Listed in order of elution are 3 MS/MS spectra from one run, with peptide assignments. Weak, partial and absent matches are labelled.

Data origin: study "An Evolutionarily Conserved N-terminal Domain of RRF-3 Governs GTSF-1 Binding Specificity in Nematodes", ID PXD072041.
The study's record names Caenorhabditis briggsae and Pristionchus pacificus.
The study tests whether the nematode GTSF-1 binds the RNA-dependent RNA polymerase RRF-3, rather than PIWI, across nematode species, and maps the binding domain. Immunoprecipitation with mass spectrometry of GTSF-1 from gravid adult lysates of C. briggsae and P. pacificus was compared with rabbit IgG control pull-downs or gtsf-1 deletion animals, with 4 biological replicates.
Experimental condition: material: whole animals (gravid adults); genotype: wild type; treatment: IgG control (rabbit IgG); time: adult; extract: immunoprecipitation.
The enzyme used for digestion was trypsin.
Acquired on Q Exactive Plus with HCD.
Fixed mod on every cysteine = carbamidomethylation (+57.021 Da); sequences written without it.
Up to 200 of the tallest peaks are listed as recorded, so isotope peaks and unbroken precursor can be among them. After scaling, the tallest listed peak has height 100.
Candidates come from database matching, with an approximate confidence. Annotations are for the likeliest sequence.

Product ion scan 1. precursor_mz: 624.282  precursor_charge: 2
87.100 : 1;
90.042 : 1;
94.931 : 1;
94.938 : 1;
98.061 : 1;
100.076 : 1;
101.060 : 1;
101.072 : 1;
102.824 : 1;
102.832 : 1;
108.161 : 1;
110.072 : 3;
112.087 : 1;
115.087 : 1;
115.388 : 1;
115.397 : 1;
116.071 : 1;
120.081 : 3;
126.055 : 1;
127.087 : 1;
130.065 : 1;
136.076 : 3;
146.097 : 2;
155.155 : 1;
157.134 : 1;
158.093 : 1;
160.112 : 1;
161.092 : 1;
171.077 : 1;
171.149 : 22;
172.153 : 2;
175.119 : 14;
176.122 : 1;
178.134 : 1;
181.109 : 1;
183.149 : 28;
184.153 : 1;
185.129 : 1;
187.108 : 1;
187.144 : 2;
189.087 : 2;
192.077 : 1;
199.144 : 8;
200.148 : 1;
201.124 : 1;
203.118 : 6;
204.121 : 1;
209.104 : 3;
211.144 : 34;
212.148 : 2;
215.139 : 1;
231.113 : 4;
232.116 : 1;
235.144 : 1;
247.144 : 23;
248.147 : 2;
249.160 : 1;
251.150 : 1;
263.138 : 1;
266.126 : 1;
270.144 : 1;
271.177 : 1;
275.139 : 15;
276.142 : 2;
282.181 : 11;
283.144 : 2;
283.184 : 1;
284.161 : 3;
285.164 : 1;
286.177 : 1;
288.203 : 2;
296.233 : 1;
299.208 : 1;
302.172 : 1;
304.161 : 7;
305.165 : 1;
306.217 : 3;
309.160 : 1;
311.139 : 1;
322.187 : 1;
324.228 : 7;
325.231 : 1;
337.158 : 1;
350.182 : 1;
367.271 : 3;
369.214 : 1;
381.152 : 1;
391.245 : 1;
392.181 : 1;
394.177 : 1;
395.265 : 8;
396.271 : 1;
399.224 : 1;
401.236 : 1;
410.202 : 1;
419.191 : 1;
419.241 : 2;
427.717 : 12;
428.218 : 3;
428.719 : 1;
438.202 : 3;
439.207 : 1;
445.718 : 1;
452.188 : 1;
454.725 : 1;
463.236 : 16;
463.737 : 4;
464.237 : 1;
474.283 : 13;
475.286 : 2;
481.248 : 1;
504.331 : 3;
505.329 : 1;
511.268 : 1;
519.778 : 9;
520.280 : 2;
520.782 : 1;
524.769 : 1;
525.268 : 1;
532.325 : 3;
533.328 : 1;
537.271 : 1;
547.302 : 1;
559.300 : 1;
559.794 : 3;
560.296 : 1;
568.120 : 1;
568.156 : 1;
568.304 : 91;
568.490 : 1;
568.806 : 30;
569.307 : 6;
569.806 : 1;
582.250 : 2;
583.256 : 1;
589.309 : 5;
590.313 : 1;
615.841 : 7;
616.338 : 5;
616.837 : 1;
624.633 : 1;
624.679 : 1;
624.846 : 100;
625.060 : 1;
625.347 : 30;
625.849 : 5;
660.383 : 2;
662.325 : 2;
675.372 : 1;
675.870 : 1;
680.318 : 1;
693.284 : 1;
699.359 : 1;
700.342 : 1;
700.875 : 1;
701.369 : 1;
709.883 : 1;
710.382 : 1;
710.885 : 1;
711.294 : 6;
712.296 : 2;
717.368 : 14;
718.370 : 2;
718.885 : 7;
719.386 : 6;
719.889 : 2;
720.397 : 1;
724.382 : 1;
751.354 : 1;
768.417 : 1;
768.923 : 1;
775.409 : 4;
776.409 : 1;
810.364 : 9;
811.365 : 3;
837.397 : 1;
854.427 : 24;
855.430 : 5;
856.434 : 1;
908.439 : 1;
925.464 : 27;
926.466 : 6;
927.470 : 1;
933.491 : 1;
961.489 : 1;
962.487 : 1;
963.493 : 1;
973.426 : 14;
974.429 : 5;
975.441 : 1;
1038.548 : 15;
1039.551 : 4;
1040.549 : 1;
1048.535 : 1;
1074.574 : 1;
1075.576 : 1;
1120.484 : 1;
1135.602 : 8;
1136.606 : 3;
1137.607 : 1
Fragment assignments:
  100.076 a1
  112.087 immonium R-NH3
  120.081 immonium F
  136.076 immonium Y
  158.093 y1-NH3
  175.119 y1
  176.122 y1 isotope
  247.144 a2
  248.147 a2 isotope
  275.139 b2
  276.142 b2 isotope
  304.161 y2
  305.165 y2 isotope
  419.191 y3
  438.202 b3
  439.207 b3 isotope
  537.271 b4
  582.250 y4
  583.256 y4 isotope
  693.284 y5-H2O
  711.294 y5
  712.296 y5 isotope
  810.364 y6
  811.365 y6 isotope
  973.426 y7
  974.429 y7 isotope
  975.441 y7 2nd isotope
Putative peptide: (+26)-TFYVEYDER
How sure: 80%
Runners-up: none of these (20%)

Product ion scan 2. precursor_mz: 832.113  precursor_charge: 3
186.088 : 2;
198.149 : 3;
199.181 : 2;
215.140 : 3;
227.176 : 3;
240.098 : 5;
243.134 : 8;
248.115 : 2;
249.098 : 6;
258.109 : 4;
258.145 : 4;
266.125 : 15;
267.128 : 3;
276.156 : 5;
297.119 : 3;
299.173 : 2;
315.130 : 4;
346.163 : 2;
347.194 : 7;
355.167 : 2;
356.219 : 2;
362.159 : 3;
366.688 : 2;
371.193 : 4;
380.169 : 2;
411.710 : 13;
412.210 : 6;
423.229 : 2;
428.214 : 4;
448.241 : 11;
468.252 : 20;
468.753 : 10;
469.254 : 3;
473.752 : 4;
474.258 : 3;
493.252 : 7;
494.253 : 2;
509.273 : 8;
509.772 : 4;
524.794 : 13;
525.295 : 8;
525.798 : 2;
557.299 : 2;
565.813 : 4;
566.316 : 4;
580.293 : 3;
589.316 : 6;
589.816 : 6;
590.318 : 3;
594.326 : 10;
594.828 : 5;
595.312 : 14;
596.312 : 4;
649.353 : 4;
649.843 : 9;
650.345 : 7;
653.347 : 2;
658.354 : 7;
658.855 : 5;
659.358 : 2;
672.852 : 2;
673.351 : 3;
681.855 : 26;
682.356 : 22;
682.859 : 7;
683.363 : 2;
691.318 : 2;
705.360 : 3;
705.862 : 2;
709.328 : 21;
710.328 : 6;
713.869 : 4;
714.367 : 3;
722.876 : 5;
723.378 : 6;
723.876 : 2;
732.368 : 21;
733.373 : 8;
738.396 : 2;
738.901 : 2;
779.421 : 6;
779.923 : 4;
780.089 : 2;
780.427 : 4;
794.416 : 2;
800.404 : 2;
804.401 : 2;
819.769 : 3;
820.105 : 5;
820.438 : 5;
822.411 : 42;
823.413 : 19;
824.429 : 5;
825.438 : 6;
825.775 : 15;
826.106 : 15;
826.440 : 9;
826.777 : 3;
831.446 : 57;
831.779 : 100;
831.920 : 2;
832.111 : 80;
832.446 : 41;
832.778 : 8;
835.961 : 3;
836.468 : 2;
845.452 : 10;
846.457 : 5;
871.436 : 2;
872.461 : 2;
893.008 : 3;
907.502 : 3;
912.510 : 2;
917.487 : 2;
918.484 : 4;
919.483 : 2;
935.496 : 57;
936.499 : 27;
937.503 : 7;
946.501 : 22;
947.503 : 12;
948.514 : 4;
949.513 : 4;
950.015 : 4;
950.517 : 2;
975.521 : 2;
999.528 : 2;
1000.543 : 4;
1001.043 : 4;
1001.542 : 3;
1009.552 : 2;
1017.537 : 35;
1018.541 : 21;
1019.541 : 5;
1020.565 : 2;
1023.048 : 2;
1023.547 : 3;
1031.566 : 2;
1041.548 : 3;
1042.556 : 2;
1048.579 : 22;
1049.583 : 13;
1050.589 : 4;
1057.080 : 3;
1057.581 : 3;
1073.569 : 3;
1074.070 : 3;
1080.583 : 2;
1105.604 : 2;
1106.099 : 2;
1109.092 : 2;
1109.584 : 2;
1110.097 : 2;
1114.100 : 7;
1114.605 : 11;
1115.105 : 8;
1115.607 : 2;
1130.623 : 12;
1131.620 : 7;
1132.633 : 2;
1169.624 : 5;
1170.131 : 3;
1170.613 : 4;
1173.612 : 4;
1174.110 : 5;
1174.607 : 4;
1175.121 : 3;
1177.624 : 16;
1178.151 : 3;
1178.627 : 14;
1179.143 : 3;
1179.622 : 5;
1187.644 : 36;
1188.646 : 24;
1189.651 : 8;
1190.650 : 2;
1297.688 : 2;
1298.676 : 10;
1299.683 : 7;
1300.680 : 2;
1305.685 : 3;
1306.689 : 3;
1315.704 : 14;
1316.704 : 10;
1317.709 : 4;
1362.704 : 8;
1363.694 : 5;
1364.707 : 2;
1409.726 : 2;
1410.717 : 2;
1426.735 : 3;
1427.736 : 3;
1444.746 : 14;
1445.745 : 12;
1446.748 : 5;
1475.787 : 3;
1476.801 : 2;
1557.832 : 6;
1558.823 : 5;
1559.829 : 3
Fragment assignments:
  186.088 int. QG
  199.181 int. LL-CO
  215.140 int. TL
  227.176 int. LL
  240.098 int. EQ-H2O
  243.134 int. EL
  248.115 b2-H2O
  249.098 b2-NH3
  258.109 int. EQ
  258.145 y2-H2O
  266.125 b2
  267.128 b2 isotope
  276.156 y2
  297.119 int. EQG-H2O
  299.173 int. QGL
  315.130 int. EQG
  346.163 b6-H2O²⁺
  347.194 y3
  355.167 b6²⁺
  356.219 int. ELL
  362.159 b3-H2O
  366.688 y6²⁺
  371.193 int. LEQ
  380.169 b3
  411.710 b7²⁺
  412.210 b7²⁺ isotope
  423.229 y7²⁺
  428.214 int. LEQG
  448.241 y4
  468.252 b8²⁺
  468.753 b8²⁺ isotope
  469.254 b8²⁺ 2nd isotope
  473.752 y8²⁺
  474.258 y8²⁺ isotope
  493.252 b4
  494.253 b4 isotope
  509.273 y9²⁺
  509.772 y9²⁺ isotope
  524.794 b9²⁺
  525.295 b9²⁺ isotope
  525.798 b9²⁺ 2nd isotope
  557.299 y10-NH3²⁺
  565.813 y10²⁺
  566.316 y10²⁺ isotope
  589.316 b10²⁺
  589.816 b10²⁺ isotope
  590.318 b10²⁺ 2nd isotope
  594.326 y11²⁺
  594.828 y11²⁺ isotope
  595.312 y5
  596.312 y5 isotope
  649.353 y12-H2O²⁺
  649.843 y12-NH3²⁺
  650.345 y12-NH3²⁺ isotope
  653.347 b11²⁺
  658.354 y12²⁺
  658.855 y12²⁺ isotope
  659.358 y12²⁺ 2nd isotope
  672.852 b12-H2O²⁺
  673.351 b12-H2O²⁺ isotope
  681.855 b12²⁺
  682.356 b12²⁺ isotope
  682.859 b12²⁺ 2nd isotope
  683.363 b12²⁺ 3rd isotope
  691.318 b6-H2O
  709.328 b6
  710.328 b6 isotope
  713.869 y13-H2O²⁺
  714.367 y13-H2O²⁺ isotope
  722.876 y13²⁺
  723.378 y13²⁺ isotope
  723.876 y13²⁺ 2nd isotope
  732.368 y6
  733.373 y6 isotope
  738.396 b13²⁺
  738.901 b13²⁺ isotope
  779.421 y14²⁺
  779.923 y14²⁺ isotope
  780.427 y14²⁺ 2nd isotope
  794.416 a7
  804.401 b7-H2O
  822.411 b7
  823.413 b7 isotope
  825.438 precursor-H2O³⁺
  825.775 precursor-NH3³⁺
  826.106 precursor-NH3³⁺ isotope
  826.440 precursor-NH3³⁺ 2nd isotope
  826.777 precursor-NH3³⁺ 3rd isotope
  831.446 precursor³⁺
  831.779 precursor³⁺ isotope
  832.111 precursor³⁺ 2nd isotope
  832.446 precursor³⁺ 3rd isotope
  835.961 y15²⁺
  836.468 y15²⁺ isotope
  845.452 y7
  846.457 y7 isotope
  872.461 b16-NH3²⁺
  907.502 a8
  917.487 b8-H2O
  918.484 b8-H2O isotope
  919.483 b8-H2O 2nd isotope
  935.496 b8
  936.499 b8 isotope
  937.503 b8 2nd isotope
  946.501 y8
  947.503 y8 isotope
  948.514 y8 2nd isotope
  949.513 b17²⁺
  950.015 b17²⁺ isotope
  950.517 b17²⁺ 2nd isotope
  999.528 y9-H2O
  1000.543 y18²⁺
  1001.043 y18²⁺ isotope
  1001.542 y18²⁺ 2nd isotope
  1017.537 y9
  1018.541 y9 isotope
  1019.541 y9 2nd isotope
  1023.048 b18²⁺
  1023.547 b18²⁺ isotope
  1048.579 b9
  1049.583 b9 isotope
  1050.589 b9 2nd isotope
  1057.080 y19²⁺
  1057.581 y19²⁺ isotope
  1073.569 b19²⁺
  1074.070 b19²⁺ isotope
  1109.092 b20²⁺
  1109.584 b20²⁺ isotope
  1114.100 y20²⁺
  1114.605 y20²⁺ isotope
  1115.105 y20²⁺ 2nd isotope
  1115.607 y20²⁺ 3rd isotope
  1130.623 y10
  1131.620 y10 isotope
  1132.633 y10 2nd isotope
  1169.624 y11-H2O
  1170.613 y11-NH3
  1173.612 b21²⁺
  1174.110 b21²⁺ isotope
  1174.607 b21²⁺ 2nd isotope
  1177.624 b10
  1178.627 b10 isotope
  1179.622 b10 2nd isotope
  1187.644 y11
  1188.646 y11 isotope
  1189.651 y11 2nd isotope
  1190.650 y11 3rd isotope
  1297.688 y12-H2O
  1298.676 y12-NH3
  1299.683 y12-NH3 isotope
  1300.680 y12-NH3 2nd isotope
  1305.685 b11
  1306.689 b11 isotope
  1315.704 y12
  1316.704 y12 isotope
  1317.709 y12 2nd isotope
  1362.704 b12
  1426.735 y13-H2O
  1427.736 y13-H2O isotope
  1444.746 y13
  1445.745 y13 isotope
  1446.748 y13 2nd isotope
  1475.787 b13
  1476.801 b13 isotope
  1557.832 y14
  1558.823 y14 isotope
  1559.829 y14 2nd isotope
Putative peptide: HQNLSELLLEQGLATLHFTAEK as its M+2 isotope
How sure: 99%
PTMs: none; Organism: Pristionchus pacificus

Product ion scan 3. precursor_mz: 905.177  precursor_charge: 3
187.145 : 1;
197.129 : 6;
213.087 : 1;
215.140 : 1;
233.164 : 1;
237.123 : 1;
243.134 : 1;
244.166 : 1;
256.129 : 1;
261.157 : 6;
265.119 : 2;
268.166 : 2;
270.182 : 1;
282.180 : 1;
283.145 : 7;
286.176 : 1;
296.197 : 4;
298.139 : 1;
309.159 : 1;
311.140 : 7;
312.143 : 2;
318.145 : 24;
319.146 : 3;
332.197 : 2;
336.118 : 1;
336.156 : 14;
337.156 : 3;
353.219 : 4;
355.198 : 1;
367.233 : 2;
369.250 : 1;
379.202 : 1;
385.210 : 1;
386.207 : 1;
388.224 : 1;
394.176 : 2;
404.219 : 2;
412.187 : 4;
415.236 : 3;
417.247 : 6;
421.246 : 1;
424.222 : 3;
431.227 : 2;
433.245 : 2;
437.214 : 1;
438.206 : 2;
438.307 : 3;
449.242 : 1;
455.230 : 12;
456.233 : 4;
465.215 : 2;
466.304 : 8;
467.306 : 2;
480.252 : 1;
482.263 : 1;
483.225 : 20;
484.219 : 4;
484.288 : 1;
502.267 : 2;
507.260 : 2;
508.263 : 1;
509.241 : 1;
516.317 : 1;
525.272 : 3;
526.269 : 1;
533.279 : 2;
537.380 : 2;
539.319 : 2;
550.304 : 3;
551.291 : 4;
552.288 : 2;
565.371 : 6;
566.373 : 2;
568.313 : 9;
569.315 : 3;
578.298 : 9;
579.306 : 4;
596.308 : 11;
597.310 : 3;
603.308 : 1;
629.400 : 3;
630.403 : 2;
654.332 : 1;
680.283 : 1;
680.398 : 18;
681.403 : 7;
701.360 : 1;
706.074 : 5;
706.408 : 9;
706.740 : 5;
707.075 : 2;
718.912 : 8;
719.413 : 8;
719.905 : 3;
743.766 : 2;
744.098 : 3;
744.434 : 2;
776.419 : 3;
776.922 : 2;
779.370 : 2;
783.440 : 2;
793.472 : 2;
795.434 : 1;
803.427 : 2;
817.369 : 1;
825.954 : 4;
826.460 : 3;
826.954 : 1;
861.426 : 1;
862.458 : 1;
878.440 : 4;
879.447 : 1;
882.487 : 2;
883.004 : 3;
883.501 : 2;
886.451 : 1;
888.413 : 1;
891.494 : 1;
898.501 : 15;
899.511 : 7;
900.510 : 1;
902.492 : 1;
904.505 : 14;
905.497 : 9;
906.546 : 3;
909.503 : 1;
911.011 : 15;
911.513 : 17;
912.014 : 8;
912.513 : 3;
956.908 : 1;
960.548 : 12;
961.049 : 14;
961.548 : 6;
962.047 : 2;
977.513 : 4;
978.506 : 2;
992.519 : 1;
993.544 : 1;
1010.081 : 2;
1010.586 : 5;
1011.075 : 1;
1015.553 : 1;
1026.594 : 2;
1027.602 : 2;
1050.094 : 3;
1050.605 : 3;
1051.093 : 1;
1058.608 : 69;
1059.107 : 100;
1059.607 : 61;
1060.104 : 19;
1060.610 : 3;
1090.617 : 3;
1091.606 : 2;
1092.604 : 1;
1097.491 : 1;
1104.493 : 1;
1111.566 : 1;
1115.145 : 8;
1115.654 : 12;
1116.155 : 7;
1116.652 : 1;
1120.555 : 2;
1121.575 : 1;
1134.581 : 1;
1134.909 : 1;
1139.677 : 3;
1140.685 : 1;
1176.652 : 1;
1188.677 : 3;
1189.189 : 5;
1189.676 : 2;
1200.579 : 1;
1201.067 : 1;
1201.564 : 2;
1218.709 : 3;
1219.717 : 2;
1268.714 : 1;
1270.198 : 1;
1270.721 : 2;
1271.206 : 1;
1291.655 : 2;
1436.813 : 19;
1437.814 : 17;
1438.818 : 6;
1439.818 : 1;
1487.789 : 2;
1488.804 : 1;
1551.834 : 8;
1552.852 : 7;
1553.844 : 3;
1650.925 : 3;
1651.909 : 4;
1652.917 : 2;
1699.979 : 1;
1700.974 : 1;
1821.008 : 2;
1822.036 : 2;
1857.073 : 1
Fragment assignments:
  197.129 int. PV
  213.087 int. DP
  215.140 int. EL-CO
  237.123 int. TY-CO
  243.134 int. EL
  261.157 y2
  265.119 int. TY
  270.182 int. VGL
  283.145 int. YF-CO
  296.197 int. PVV
  298.139 int. PAE
  311.140 int. YF
  312.143 int. YF isotope
  318.145 b3-H2O
  319.146 b3-H2O isotope
  336.156 b3
  337.156 b3 isotope
  353.219 int. PVVG
  369.250 int. VVGL
  385.210 int. GLVD
  394.176 int. TYF-H2O
  412.187 int. TYF
  417.247 y4
  424.222 int. YFL
  455.230 a4
  456.233 a4 isotope
  465.215 b4-H2O
  466.304 int. PVVGL
  467.306 int. PVVGL isotope
  482.263 int. PGDLV
  483.225 b4
  516.317 y5
  525.272 int. TYFL
  539.319 int. PAELK
  565.371 int. PVVGLV
  566.373 int. PVVGLV isotope
  568.313 a5
  569.315 a5 isotope
  578.298 b5-H2O
  579.306 b5-H2O isotope
  596.308 b5
  597.310 b5 isotope
  629.400 y6
  630.403 y6 isotope
  718.912 y14²⁺
  719.413 y14²⁺ isotope
  776.419 y15²⁺
  776.922 y15²⁺ isotope
  783.440 y8-H2O
  825.954 y16²⁺
  826.460 y16²⁺ isotope
  826.954 y16²⁺ 2nd isotope
  882.487 y17²⁺
  891.494 b8
  898.501 y9
  899.511 y9 isotope
  900.510 y9 2nd isotope
  902.492 y18-NH3²⁺
  904.505 precursor³⁺
  911.011 y18²⁺
  911.513 y18²⁺ isotope
  912.014 y18²⁺ 2nd isotope
  912.513 y18²⁺ 3rd isotope
  960.548 y19²⁺
  961.049 y19²⁺ isotope
  961.548 y19²⁺ 2nd isotope
  962.047 y19²⁺ 3rd isotope
  1010.081 y20²⁺
  1010.586 y20²⁺ isotope
  1026.594 y10
  1027.602 y10 isotope
  1050.094 y21-NH3²⁺
  1058.608 y21²⁺
  1059.107 y21²⁺ isotope
  1059.607 y21²⁺ 2nd isotope
  1060.104 y21²⁺ 3rd isotope
  1115.145 y22²⁺
  1115.654 y22²⁺ isotope
  1116.155 y22²⁺ 2nd isotope
  1116.652 y22²⁺ 3rd isotope
  1139.677 y11
  1140.685 y11 isotope
  1176.652 b23²⁺
  1188.677 y23²⁺
  1268.714 y12
  1270.198 y24²⁺
  1436.813 y14
  1437.814 y14 isotope
  1438.818 y14 2nd isotope
  1439.818 y14 3rd isotope
  1551.834 y15
  1650.925 y16
  1821.008 y18
Putative peptide: ATYFLPVVGLVDPAELKPGDLVGVNK as its M+2 isotope
How sure: 99%
PTMs: none; Organism: Pristionchus pacificus